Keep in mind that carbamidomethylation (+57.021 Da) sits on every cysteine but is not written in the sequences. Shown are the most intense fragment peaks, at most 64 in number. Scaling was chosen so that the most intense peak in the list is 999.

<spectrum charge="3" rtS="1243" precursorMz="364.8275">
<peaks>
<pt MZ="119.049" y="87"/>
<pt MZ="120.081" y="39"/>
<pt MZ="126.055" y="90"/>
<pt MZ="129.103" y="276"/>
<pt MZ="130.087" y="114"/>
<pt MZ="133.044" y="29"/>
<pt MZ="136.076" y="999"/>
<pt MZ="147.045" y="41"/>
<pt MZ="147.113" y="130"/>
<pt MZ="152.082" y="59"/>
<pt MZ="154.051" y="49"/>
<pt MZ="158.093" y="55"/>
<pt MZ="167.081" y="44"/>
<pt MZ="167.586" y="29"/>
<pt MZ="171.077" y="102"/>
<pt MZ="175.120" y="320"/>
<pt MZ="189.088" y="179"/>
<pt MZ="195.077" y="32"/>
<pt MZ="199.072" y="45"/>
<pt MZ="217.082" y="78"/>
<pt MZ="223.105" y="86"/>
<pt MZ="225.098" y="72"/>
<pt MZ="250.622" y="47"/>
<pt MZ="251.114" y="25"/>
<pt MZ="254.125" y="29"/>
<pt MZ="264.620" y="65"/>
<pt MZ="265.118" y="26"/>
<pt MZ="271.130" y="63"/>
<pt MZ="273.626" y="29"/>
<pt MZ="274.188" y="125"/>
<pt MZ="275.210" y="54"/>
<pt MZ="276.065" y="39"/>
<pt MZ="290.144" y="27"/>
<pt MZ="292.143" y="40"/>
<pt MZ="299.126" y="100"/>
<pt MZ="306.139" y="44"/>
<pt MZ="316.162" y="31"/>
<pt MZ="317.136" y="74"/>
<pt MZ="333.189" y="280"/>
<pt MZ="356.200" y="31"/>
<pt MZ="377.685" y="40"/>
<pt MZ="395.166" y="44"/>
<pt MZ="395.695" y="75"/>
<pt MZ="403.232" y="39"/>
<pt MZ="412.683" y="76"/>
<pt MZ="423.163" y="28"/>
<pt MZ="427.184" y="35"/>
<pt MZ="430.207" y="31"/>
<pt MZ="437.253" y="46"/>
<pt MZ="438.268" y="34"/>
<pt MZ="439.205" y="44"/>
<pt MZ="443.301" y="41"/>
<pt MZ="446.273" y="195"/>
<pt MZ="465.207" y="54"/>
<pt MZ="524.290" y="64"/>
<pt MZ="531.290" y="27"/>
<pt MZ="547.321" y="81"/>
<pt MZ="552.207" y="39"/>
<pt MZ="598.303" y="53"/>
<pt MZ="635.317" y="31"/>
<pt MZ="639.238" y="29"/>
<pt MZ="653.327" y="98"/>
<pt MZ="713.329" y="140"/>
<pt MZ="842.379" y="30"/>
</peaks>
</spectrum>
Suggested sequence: YSEDCYKK, probability 0.99
Elemental formula: C47H69N11O17S | Intensity explained: 38% | Bond coverage: 7 of 7 | Observed mass: 1091.461 Da | Residues the ladder does not order: none
Ions assigned: y1-H2O 129.103, y1-NH3 130.087, imm C(cam) 133.044, imm Y 136.076, y1 147.113, a2 223.105, y2 275.210, y6-H2O^2 412.683, y3 438.268, y7^2 465.207, y4 598.303, y5 713.329, y6 842.379

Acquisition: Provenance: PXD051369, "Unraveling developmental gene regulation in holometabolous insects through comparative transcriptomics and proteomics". Taxon: Bombyx mori. Conditions of this sample: material: whole animal; time: pupa, day 3 post-pupation; stage: pupa. The peptides result from digestion with trypsin. Acquisition details: instrument Orbitrap Exploris 480, fragmentation HCD.